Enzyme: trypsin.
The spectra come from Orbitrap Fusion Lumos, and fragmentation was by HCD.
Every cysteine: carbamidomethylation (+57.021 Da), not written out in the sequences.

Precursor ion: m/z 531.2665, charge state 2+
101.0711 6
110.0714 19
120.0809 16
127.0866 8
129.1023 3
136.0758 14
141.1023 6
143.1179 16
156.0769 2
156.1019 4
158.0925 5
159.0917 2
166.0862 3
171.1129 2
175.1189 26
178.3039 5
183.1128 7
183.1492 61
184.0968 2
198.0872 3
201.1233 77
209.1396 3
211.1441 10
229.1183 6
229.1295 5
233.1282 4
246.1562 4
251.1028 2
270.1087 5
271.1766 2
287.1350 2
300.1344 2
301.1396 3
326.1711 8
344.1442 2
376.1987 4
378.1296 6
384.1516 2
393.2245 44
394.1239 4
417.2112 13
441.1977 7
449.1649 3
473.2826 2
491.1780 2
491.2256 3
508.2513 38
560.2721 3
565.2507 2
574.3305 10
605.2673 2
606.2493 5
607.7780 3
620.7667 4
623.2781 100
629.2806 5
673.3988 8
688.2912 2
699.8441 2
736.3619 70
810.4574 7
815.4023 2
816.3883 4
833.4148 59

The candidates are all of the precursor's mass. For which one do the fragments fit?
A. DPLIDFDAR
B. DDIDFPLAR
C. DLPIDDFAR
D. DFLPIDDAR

Choice C, DLPIDDFAR.

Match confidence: 99%
Peaks accounted for:
imm F	120.0809
y1-NH3+	158.0925
y1+	175.1189
internal LP-CO	183.1492
a2+	201.1233
internal LP	211.1441
b2+	229.1183
y2-NH3+	229.1295
y2+	246.1562
b3+	326.1711
internal IDD	344.1442
y3-NH3+	376.1987
internal DDF	378.1296
y3+	393.2245
y7++	417.2112
internal PIDD	441.1977
internal DDFA	449.1649
y4-NH3+	491.2256
y4+	508.2513
y5-H2O+	605.2673
y5-NH3+	606.2493
y5+	623.2781
y6+	736.3619
y7-H2O+	815.4023
y7+	833.4148